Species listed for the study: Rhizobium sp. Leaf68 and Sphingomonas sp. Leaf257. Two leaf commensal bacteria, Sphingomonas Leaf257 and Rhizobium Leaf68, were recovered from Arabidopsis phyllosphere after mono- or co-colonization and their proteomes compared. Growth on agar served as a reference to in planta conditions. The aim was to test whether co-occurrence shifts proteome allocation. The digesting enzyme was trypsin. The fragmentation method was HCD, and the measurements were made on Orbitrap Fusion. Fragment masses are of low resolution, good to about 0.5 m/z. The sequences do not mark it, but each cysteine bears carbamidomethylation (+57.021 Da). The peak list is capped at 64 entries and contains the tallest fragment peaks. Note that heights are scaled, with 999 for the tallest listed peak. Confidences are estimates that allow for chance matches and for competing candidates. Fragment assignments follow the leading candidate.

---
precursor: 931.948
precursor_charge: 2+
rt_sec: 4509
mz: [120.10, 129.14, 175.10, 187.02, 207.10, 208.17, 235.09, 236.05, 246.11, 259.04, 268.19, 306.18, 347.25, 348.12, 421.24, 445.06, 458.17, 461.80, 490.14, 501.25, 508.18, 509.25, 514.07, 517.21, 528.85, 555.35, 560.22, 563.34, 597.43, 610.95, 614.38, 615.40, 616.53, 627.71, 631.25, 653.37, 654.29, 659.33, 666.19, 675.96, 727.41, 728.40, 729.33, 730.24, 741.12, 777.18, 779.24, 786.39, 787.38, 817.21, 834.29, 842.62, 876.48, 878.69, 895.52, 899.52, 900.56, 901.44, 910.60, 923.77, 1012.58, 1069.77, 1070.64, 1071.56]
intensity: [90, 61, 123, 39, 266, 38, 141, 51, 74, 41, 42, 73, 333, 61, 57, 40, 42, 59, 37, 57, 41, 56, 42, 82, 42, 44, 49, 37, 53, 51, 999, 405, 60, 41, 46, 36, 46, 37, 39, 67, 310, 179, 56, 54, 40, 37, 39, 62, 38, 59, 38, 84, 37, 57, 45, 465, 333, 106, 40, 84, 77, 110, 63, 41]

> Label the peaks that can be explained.
614.38 (y6), 899.52 (y9), 615.40 (y6 iso1), 900.56 (y9 iso1), 347.25 (y3), 727.41 (y7), 207.10 (a2), 728.40 (y7 iso1), 235.09 (b2), 175.10 (y1), 1069.77 (y11), 120.10 (imm(F)), 842.62 (y8), 923.77 (prec-NH3++), 517.21 (y5), 1012.58 (y10), 246.11 (y2), 306.18 (b3), 1070.64 (y11 iso1), 421.24 (b4), 597.43 (y6-NH3), 508.18 (b5), 834.29 (b9-NH3), 490.14 (b5-H2O), 777.18 (b8-NH3)

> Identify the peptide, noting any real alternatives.
SFADSNGDGIGDLPGITAR
How sure: secure, 99%

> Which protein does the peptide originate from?
Alpha-glucosidase (SB4_02625, A0A147J2A4, Sphingomonas sanguinis), residues 25 to 43 (shared; other genes: 3).

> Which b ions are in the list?
b2, b3, b4 and b5.

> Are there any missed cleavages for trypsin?
None present.

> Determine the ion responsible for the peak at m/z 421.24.
At m/z 421.24: b4, corresponding to the first 4 residues (SFAD), charge 1+.